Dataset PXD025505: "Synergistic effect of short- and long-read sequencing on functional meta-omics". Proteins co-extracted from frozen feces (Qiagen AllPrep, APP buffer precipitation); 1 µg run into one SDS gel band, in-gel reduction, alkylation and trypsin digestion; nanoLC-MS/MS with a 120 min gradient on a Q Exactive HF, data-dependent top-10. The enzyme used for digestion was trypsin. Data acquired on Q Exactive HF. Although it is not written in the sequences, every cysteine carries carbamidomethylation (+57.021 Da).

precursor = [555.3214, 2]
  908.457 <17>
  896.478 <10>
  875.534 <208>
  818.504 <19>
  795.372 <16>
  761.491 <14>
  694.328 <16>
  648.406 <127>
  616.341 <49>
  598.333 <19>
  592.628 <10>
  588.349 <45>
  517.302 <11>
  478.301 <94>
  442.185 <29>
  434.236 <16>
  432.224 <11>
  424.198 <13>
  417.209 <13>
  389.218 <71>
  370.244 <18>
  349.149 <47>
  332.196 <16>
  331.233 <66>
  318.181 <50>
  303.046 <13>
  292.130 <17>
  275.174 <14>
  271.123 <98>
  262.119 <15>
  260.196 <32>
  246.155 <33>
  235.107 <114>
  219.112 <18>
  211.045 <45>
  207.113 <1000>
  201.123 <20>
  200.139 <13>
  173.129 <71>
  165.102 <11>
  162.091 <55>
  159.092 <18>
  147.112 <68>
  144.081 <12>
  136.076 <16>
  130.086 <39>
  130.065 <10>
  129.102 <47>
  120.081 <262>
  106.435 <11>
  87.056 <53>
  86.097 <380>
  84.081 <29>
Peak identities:
- 147.112: y1 +K
- 260.196: y2 +I
- 331.233: y3 +A
- 478.301: y4 +F
- 648.406: y6 +GI
- 761.491: y7 +I
- 818.504: y8 +G
- 875.534: y9 +G
- 235.107: b2 +SF
- 292.130: b3 +G
- 349.149: b4 +G
- 129.102: y1-H2O
- 130.086: y1-NH3
- 207.113: a2
- 219.112: internal FA
- 262.119: internal FGG
- 318.181: internal GIF
- 332.196: internal IFA
- 389.218: internal GIFA
- 84.081: imm. K-NH3
- 86.097: imm. L/I
- 120.081: imm. F
Candidate: SFGGIGIFAIK
Confidence: 99%
Lower-ranked matches: none
Modifications: none | Formula: C54H84N12O13 | Matched intensity: 78% | Bonds covered: 8 of 10 | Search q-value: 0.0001 | Precursor neutral mass: 1108.628 Da | Residues whose order the peaks leave open: S1-F2, G6-I7